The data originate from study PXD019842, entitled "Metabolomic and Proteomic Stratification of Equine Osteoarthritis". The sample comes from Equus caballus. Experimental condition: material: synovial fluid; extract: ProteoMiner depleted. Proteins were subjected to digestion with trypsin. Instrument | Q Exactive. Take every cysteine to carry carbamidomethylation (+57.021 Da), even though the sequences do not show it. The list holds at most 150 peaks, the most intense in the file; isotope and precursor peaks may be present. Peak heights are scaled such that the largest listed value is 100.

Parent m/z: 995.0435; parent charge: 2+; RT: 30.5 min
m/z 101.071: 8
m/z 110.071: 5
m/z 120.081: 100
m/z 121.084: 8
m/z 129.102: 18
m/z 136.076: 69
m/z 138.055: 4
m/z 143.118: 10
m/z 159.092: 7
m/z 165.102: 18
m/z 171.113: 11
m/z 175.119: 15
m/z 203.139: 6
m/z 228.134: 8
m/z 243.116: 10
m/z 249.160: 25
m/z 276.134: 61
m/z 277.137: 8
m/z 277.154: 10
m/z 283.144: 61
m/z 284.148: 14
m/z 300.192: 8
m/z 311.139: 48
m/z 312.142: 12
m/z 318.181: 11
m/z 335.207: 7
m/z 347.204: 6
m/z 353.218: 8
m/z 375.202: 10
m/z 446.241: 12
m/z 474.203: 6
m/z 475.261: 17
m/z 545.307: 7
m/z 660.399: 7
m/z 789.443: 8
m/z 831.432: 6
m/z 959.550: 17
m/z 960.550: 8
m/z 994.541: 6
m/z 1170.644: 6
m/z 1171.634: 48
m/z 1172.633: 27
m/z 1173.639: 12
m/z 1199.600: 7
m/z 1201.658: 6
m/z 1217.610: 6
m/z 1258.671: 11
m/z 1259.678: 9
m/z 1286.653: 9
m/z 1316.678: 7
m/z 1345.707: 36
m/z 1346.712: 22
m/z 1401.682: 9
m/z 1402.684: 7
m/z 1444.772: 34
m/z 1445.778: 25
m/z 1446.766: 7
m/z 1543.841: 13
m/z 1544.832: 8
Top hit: GIFQVVSGGTVLQLDRGDK
How sure: 0.99
Close rivals: none found
Mods: none; Molecular formula: C87H145N25O28; Calculated monoisotopic mass: 1988.0691 Da; Precursor mass error: +1.7 ppm; Explained intensity: 39%; Order taken from the database: G1-I2, G9-L12, Q13-D15, R16-K19
Ion assignments: 101.071 imm(Q), 120.081 imm(F), 121.084 imm(F) iso1, 129.102 y(1)-H2O+, 143.118 a(2)+, 171.113 b(2)+, 318.181 b(3)+, 375.202 int(FQV), 446.241 b(4)+, 475.261 y(4)+, 545.307 b(5)+, 831.432 y(7)+, 1201.658 y(11)+, 1258.671 y(12)+, 1259.678 y(12)+ iso1, 1345.707 y(13)+, 1346.712 y(13)+ iso1, 1444.772 y(14)+, 1445.778 y(14)+ iso1, 1543.841 y(15)+, 1544.832 y(15)+ iso1
Likely interfering peptide: FYYIDDPNGLEVTITAR (2+, m/z 994.00): 175.119 y(1)+, 311.139 b(2)+, 347.204 y(3)+, 474.203 b(3)+, 660.399 y(6)+, 789.443 y(7)+, 959.550 y(9)+, 1170.644 y(11)+